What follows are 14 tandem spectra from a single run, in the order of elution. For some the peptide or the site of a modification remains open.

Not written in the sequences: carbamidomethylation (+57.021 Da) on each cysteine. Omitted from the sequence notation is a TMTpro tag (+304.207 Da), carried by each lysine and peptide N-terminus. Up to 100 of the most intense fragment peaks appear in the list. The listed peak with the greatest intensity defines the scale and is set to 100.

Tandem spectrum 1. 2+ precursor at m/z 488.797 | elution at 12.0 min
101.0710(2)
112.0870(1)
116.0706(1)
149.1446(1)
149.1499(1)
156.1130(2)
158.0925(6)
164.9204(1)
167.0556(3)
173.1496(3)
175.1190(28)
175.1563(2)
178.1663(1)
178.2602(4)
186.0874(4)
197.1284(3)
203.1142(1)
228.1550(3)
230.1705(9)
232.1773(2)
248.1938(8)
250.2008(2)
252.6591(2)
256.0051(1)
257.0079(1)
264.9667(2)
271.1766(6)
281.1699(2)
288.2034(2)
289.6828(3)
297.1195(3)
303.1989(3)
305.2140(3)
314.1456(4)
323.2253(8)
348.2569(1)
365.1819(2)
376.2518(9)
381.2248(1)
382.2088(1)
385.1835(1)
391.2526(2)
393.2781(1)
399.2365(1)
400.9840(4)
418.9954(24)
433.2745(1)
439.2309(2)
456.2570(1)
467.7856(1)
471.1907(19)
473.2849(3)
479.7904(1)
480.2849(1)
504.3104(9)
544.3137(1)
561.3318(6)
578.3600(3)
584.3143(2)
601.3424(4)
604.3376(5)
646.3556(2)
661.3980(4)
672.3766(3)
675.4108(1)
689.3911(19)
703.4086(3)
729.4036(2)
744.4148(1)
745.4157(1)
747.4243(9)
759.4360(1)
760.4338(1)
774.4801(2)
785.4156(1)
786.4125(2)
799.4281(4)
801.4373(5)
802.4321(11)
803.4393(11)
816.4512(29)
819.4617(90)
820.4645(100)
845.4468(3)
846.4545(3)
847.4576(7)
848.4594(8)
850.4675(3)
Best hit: no peptide assigned

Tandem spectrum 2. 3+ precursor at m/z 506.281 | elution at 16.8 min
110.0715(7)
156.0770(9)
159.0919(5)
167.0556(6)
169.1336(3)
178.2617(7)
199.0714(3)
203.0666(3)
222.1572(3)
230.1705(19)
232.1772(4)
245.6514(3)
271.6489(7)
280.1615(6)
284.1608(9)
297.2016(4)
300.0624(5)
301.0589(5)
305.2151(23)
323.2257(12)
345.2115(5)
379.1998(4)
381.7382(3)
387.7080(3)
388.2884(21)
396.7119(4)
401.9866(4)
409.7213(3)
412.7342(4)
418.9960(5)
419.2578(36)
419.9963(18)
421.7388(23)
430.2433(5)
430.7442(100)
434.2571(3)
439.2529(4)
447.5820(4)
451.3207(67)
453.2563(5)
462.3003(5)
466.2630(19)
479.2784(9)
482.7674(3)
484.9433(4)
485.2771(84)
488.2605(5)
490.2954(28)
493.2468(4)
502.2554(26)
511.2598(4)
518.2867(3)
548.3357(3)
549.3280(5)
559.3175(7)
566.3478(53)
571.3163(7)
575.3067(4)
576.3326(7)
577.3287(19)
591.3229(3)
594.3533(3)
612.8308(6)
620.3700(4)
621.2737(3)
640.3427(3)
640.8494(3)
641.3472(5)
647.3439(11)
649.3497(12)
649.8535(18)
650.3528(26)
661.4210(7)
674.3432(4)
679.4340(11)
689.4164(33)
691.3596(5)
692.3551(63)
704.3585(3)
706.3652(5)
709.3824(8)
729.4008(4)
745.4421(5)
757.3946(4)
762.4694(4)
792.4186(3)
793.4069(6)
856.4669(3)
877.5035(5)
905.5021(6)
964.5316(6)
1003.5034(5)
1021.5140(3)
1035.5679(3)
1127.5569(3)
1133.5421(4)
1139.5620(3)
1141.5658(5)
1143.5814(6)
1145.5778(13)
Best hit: no peptide assigned

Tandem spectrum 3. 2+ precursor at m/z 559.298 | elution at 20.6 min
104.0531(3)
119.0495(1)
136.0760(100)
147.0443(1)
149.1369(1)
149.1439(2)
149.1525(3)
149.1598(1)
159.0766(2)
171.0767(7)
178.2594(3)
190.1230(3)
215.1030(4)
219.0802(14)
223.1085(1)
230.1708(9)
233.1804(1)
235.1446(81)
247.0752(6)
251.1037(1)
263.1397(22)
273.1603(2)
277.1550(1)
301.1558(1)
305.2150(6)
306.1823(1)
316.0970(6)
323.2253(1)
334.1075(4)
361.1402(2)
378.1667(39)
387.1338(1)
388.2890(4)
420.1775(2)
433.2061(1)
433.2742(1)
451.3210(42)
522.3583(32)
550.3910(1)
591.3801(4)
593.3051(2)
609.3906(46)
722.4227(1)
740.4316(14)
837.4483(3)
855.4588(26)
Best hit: unassigned

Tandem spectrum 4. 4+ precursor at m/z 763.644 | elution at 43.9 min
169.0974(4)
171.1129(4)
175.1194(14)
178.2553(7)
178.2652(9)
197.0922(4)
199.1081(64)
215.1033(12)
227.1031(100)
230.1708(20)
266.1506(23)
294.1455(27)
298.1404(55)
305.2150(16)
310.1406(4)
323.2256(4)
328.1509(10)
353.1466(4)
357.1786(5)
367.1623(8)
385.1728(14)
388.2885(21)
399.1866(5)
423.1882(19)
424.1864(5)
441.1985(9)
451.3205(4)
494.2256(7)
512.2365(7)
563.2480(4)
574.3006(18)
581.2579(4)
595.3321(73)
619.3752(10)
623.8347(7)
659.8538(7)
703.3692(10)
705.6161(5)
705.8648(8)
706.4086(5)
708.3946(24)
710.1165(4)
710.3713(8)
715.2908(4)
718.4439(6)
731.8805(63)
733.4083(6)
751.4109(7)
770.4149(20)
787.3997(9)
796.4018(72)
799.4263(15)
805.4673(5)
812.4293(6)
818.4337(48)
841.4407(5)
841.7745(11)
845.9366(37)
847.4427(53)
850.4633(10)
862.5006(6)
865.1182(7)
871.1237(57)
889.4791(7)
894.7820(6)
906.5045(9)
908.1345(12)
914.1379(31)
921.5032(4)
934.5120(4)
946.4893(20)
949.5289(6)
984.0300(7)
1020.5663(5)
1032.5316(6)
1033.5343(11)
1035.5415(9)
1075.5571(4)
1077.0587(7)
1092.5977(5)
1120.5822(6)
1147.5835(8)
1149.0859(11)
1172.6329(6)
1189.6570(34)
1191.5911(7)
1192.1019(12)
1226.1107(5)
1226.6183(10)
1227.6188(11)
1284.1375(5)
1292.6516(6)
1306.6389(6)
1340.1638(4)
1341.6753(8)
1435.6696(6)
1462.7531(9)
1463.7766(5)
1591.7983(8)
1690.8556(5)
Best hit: unknown

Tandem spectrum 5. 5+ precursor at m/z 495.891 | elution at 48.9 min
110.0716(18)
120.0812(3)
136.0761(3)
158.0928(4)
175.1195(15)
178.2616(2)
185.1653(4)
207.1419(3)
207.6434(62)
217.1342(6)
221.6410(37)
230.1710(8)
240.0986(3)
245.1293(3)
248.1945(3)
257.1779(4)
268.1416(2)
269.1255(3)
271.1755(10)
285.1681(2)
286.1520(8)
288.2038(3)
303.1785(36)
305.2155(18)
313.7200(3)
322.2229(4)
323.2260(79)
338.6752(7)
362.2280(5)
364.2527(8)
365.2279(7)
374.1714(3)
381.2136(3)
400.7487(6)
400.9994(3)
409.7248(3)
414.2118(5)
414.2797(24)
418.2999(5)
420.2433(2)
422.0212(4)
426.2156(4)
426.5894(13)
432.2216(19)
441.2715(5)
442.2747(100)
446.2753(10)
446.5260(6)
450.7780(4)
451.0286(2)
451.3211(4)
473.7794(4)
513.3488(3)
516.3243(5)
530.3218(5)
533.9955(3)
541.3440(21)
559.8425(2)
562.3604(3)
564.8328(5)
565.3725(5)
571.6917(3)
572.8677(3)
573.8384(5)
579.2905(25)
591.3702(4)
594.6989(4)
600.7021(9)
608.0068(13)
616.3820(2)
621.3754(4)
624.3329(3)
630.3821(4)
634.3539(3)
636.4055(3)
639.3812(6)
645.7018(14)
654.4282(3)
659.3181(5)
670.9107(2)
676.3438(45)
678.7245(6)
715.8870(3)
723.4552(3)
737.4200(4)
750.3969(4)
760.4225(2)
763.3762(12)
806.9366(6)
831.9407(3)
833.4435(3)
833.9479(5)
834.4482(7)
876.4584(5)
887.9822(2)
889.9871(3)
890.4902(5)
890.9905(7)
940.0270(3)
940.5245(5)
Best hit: no peptide assigned

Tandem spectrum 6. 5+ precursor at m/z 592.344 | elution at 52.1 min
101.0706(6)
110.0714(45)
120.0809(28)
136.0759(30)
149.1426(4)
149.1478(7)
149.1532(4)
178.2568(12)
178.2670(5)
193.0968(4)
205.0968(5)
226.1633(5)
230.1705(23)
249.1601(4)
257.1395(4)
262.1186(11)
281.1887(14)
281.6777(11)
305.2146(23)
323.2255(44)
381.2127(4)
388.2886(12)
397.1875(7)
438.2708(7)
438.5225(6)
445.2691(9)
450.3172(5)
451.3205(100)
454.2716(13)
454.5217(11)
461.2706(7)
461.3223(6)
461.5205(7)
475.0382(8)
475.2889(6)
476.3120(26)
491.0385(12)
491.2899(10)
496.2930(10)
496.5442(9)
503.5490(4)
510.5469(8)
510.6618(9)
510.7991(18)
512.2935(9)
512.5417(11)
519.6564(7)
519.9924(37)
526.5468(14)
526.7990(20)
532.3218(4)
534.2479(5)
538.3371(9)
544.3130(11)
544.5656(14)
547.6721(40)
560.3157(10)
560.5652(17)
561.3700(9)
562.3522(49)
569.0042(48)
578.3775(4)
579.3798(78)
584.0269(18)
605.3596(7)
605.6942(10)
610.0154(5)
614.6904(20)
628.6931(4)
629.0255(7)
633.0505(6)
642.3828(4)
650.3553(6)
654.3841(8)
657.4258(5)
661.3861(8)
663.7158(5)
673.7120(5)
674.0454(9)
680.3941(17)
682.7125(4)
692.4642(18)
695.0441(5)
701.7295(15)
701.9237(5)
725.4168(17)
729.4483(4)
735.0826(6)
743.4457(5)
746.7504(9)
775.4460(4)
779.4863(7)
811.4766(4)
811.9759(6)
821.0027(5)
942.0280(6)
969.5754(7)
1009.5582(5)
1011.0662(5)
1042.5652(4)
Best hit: not identified

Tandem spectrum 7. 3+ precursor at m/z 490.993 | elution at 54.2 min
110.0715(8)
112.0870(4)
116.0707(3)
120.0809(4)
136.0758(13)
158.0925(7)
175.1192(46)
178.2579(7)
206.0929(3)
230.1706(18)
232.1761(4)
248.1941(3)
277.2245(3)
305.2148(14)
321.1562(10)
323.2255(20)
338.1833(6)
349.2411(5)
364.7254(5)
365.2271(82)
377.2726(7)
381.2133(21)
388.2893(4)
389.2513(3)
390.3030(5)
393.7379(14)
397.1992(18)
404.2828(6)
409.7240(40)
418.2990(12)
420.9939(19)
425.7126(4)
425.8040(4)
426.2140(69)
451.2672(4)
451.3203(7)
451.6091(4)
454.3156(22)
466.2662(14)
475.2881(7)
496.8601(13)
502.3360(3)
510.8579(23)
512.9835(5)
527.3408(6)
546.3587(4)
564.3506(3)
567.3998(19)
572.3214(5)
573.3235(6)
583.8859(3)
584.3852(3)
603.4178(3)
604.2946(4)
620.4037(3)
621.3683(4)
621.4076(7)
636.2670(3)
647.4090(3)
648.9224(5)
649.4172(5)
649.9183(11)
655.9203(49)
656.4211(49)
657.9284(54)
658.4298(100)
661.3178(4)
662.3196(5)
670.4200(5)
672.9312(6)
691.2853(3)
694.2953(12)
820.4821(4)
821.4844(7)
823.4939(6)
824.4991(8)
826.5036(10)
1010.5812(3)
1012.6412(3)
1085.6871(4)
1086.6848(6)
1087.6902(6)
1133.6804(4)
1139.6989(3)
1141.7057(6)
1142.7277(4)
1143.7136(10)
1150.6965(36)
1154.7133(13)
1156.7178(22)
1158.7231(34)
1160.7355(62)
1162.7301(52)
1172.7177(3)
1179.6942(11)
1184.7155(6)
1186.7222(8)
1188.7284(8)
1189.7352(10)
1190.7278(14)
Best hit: IKGILYR
ID confidence: 0.90
Formula: C57[13C]14H121N13[15N]4O15
Calculated mass: 1469.9579 Da
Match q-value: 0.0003
Annotated peaks: {"y1": 175.1192, "y2": 338.1833, "y3": 451.2672, "y4": 564.3506, "y5": 621.3683, "y6²⁺": 527.3408, "b1": 418.2990, "b2²⁺": 425.8040, "b3²⁺": 454.3156, "b4²⁺": 510.8579, "b5²⁺": 567.3998, "y1-NH3": 158.0925, "y2-NH3": 321.1562, "a1": 390.3030, "R-NH3 immonium": 112.0870, "Y immonium": 136.0758, "cleaved tag": 305.2148}

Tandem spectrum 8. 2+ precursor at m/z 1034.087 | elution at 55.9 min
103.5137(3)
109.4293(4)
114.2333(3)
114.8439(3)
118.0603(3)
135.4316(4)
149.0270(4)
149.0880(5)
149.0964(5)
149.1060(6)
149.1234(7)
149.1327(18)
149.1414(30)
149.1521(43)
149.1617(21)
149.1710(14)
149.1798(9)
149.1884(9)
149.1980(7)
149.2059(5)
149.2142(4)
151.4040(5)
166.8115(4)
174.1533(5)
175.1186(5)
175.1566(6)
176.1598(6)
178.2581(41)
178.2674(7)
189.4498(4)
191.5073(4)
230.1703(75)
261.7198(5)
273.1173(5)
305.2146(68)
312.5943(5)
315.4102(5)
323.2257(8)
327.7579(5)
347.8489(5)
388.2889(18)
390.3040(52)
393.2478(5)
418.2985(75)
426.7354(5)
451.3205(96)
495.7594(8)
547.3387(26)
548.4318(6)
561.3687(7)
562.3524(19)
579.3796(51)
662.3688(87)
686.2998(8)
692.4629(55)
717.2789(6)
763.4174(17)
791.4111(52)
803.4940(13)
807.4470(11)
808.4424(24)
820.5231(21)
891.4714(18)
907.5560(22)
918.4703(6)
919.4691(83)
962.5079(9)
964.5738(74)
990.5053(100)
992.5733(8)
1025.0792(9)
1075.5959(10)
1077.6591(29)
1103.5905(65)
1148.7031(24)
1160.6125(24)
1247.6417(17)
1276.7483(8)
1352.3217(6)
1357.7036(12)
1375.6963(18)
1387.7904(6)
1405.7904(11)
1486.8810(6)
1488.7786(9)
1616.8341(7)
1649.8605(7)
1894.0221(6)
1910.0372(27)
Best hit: IEDEQALGSQLQK
ID confidence: 0.99
Formula: C77[13C]14H153N19[15N]4O30
Calculated mass: 2066.1505 Da
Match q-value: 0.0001
Annotated peaks: {"y1": 451.3205, "y2": 579.3796, "y3": 692.4629, "y4": 820.5231, "y5": 907.5560, "y6": 964.5738, "y7": 1077.6591, "y8": 1148.7031, "y9": 1276.7483, "y10": 1405.7904, "y12": 1649.8605, "b1": 418.2985, "b2": 547.3387, "b3": 662.3688, "b4": 791.4111, "b5": 919.4691, "b6": 990.5053, "b7": 1103.5905, "b8": 1160.6125, "b9": 1247.6417, "b10": 1375.6963, "b11": 1488.7786, "b12": 1616.8341, "y2-H2O": 561.3687, "y2-NH3": 562.3524, "y4-NH3": 803.4940, "y10-H2O": 1387.7904, "b10-H2O": 1357.7036, "a1": 390.3040, "a4": 763.4174, "a5": 891.4714, "a6": 962.5079, "a7": 1075.5959, "parent-H2O²⁺": 1025.0792, "int. GSQ": 273.1173, "cleaved tag": 305.2146}

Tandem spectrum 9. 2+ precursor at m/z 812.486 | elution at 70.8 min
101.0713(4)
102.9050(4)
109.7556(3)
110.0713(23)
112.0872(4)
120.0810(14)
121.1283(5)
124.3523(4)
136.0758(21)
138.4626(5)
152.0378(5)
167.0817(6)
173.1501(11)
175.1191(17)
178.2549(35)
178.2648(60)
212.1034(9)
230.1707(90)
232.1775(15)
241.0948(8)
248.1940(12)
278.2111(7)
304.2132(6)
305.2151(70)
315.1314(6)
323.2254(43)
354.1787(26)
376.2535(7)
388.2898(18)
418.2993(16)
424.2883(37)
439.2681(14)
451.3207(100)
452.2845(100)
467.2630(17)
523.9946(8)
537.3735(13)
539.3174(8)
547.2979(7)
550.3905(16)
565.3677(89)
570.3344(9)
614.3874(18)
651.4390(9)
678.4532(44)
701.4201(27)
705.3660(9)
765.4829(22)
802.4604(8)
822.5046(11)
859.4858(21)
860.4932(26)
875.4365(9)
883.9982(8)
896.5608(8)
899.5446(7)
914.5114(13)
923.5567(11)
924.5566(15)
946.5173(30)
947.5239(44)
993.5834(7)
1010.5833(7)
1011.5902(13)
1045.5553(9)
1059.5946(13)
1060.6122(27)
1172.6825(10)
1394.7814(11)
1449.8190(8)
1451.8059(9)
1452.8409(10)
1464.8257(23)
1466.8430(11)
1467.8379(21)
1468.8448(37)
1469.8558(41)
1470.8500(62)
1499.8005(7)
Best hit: no confident match

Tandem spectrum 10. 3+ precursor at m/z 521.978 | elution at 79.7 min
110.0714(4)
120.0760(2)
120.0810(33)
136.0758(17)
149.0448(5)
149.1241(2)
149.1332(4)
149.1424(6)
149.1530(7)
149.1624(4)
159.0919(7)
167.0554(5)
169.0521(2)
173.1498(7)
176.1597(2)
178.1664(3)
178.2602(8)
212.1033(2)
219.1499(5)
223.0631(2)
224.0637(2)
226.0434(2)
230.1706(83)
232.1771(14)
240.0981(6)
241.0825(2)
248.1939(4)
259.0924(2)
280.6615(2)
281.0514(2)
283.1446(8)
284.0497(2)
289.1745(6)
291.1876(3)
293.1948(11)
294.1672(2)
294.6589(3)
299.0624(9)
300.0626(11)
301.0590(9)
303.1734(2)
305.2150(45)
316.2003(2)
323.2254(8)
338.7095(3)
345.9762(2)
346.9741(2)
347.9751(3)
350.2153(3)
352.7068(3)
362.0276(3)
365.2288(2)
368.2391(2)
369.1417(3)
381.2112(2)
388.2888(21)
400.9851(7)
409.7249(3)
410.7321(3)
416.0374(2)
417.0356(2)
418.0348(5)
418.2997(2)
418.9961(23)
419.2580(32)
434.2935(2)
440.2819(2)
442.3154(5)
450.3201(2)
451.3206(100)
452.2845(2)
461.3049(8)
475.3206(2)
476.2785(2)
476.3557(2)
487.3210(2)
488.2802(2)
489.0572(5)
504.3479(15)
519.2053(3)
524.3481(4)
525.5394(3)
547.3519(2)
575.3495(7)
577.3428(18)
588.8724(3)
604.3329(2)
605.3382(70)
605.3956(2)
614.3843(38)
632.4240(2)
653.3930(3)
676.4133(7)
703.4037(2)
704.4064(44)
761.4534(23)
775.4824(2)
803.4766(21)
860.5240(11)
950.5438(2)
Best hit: NWVVFYK
ID confidence: 0.99
Formula: C65[13C]14H116N12[15N]4O16
Calculated mass: 1562.9106 Da
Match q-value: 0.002
Annotated peaks: {"y1": 451.3206, "y2": 614.3843, "y3": 761.4534, "y4": 860.5240, "b1": 419.2580, "b2": 605.3382, "b3": 704.4064, "b4": 803.4766, "b5": 950.5438, "y1-NH3": 434.2935, "a2": 577.3428, "a3": 676.4133, "a4": 775.4824, "F immonium": 120.0810, "Y immonium": 136.0758, "W immonium": 159.0919, "cleaved tag": 305.2150}

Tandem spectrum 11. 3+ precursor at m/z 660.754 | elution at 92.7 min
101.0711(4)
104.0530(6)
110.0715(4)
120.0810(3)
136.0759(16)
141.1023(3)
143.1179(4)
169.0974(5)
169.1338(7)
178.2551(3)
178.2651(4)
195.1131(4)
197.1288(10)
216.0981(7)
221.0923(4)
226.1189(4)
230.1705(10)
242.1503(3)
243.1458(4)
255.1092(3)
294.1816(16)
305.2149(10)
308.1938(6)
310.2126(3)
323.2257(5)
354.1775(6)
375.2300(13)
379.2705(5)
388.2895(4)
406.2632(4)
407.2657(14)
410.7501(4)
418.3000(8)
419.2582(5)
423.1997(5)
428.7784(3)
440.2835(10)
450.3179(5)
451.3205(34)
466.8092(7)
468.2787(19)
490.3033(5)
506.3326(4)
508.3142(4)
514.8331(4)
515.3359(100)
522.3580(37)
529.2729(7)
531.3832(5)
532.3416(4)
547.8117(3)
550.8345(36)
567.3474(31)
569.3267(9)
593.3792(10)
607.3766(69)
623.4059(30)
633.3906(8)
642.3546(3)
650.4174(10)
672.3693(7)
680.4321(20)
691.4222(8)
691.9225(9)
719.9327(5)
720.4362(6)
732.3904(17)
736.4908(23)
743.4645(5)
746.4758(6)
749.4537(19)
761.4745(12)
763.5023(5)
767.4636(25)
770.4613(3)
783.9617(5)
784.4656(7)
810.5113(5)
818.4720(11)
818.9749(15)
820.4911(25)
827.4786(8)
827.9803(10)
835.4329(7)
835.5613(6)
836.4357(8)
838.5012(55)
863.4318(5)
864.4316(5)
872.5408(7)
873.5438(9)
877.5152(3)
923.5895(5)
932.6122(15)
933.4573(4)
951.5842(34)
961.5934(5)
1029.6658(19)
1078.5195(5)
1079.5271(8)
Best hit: YVISAIPPVLTAK
ID confidence: 0.99
Formula: C82[13C]14H160N16[15N]4O23
Calculated mass: 1979.2316 Da
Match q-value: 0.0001
Annotated peaks: {"y1": 451.3205, "y2": 522.3580, "y3": 623.4059, "y4": 736.4908, "y5": 835.5613, "y6": 932.6122, "y6²⁺": 466.8092, "y7": 1029.6658, "y7²⁺": 515.3359, "b1": 468.2787, "b2": 567.3474, "b3": 680.4321, "b4": 767.4636, "b5": 838.5012, "b6": 951.5842, "y7-H2O²⁺": 506.3326, "b4-H2O": 749.4537, "b5-H2O": 820.4911, "a1": 440.2835, "a5": 810.5113, "a6": 923.5895, "int. PV-CO": 169.1338, "int. PP": 195.1131, "int. PV": 197.1288, "int. PPV": 294.1816, "int. PVL": 310.2126, "int. IPPV": 407.2657, "int. PPVLT": 508.3142, "Y immonium": 136.0759, "cleaved tag": 305.2149}
Further peaks fit a co-eluting peptide: IIETLSQQLQAK (3+), giving b2 531.3832, y3 650.4174, b4 761.4745, y4 763.5023, b6 961.5934

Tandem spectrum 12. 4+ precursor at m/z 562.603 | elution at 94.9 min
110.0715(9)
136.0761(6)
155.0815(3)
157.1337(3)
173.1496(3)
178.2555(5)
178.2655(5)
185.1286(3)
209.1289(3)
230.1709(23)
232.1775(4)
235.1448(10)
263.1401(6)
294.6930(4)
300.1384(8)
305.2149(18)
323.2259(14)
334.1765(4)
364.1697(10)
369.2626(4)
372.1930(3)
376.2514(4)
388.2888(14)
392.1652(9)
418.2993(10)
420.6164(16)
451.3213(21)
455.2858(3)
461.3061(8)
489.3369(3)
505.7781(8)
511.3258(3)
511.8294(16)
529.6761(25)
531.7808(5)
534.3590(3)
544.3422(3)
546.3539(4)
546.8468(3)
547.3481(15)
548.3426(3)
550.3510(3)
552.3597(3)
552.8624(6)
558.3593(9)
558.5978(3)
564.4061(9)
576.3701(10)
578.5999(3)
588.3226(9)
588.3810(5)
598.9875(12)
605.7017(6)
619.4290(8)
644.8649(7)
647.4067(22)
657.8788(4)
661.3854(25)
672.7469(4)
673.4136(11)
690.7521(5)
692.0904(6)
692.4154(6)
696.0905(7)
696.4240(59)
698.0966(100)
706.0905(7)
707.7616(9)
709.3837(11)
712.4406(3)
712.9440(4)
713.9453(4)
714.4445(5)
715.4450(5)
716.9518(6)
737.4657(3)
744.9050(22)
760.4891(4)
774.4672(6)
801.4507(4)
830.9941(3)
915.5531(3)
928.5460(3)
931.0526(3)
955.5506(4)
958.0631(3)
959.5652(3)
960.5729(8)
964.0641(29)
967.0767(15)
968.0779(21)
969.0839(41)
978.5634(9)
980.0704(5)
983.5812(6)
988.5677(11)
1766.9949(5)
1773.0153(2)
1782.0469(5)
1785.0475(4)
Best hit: unassigned

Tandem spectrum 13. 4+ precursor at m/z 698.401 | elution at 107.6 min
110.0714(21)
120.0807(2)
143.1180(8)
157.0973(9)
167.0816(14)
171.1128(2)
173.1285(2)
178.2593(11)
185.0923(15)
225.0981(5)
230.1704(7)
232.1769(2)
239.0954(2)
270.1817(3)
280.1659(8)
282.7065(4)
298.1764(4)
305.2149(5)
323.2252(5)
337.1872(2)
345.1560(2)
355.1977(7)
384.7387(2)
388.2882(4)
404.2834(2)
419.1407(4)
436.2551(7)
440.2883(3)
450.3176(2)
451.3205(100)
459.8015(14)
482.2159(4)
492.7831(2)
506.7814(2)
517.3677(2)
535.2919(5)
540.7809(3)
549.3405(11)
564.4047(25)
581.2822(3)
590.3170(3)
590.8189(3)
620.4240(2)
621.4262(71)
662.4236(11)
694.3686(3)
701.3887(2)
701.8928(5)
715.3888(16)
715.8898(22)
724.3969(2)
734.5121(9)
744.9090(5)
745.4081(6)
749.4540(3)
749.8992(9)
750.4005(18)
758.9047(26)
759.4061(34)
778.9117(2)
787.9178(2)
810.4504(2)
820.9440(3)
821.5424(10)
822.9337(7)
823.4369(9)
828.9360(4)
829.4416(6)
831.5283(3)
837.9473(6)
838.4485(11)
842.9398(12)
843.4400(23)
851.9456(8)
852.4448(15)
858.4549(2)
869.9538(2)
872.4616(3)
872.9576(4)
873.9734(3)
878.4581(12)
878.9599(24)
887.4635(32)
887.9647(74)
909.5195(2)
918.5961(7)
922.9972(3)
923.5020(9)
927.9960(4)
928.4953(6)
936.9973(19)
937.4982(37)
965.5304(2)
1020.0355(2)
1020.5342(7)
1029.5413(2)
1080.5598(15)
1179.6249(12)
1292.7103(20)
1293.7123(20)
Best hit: MLISSEDVLHSWAVPSLGLK
ID confidence: 0.99
Formula: C115[13C]14H210N26[15N]4O35S
Calculated mass: 2789.5647 Da
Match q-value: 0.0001
Annotated peaks: {"y1": 451.3205, "y2": 564.4047, "y2²⁺": 282.7065, "y3": 621.4262, "y4": 734.5121, "y5": 821.5424, "y6": 918.5961, "y6²⁺": 459.8015, "b1": 436.2551, "b2": 549.3405, "b3": 662.4236, "b4": 749.4540, "b6": 965.5304, "b7": 1080.5598, "b8": 1179.6249, "b9": 1292.7103, "b10²⁺": 715.3888, "b11²⁺": 758.9047, "b12²⁺": 851.9456, "b13²⁺": 887.4635, "b14²⁺": 936.9973, "b11-H2O²⁺": 749.8992, "b12-H2O²⁺": 842.9398, "b13-H2O²⁺": 878.4581, "b14-H2O²⁺": 927.9960, "b16-H2O²⁺": 1020.0355, "int. AV-CO": 143.1180, "int. PS-CO": 157.0973, "int. PS-H2O": 167.0816, "int. AV": 171.1128, "int. PS": 185.0923, "int. HS": 225.0981, "int. PSL-H2O": 280.1659, "int. PSL": 298.1764, "int. SWA": 345.1560, "int. AVPS": 355.1977, "int. SSED": 419.1407, "int. HSWA": 482.2159, "H immonium": 110.0714, "cleaved tag": 305.2149, "b10²⁺ isotope": 715.8898, "b11²⁺ isotope": 759.4061, "b12-H2O²⁺ isotope": 843.4400, "b12²⁺ isotope": 852.4448, "b13-H2O²⁺ isotope": 878.9599, "b14-H2O²⁺ isotope": 928.4953, "b14²⁺ isotope": 937.4982, "b9 isotope": 1293.7123}

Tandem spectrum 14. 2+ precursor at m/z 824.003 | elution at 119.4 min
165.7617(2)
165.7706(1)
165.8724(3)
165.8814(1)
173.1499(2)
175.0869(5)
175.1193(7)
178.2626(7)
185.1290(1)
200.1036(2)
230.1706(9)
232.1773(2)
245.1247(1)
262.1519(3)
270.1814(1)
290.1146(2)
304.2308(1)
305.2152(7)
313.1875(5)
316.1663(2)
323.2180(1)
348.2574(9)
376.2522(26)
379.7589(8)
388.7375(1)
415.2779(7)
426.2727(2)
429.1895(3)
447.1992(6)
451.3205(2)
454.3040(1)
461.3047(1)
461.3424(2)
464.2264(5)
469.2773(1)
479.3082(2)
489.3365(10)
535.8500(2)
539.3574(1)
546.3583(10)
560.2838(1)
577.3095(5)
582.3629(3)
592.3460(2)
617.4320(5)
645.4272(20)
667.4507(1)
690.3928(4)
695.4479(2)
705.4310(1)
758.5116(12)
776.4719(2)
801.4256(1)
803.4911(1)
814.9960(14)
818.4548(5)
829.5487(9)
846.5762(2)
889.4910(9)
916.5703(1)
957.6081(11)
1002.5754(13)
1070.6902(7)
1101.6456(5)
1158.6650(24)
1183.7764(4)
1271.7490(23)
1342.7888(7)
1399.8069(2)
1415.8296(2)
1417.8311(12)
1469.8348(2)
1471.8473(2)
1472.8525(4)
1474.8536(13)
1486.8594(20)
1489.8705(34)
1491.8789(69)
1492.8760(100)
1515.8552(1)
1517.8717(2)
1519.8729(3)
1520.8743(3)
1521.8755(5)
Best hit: ALGVLSQLIWSR
ID confidence: 0.99
Formula: C70[13C]7H128N18[15N]2O19
Calculated mass: 1645.9840 Da
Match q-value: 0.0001
Annotated peaks: {"y1": 175.1193, "y2": 262.1519, "y7": 889.4910, "y8": 1002.5754, "y9": 1101.6456, "y10": 1158.6650, "y11": 1271.7490, "b1": 376.2522, "b2": 489.3365, "b3": 546.3583, "b4": 645.4272, "b5": 758.5116, "y2-NH3": 245.1247, "a1": 348.2574, "a2": 461.3424, "a4": 617.4320, "parent-H2O²⁺": 814.9960, "int. LGV": 270.1814, "cleaved tag": 305.2152}

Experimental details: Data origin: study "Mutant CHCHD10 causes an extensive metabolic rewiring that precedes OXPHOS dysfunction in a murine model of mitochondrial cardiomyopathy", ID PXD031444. Taxonomy: Mus musculus. Experimental condition: material: heart. The proteins had been digested by trypsin. Instrument: Orbitrap Fusion Lumos (fragmentation by HCD).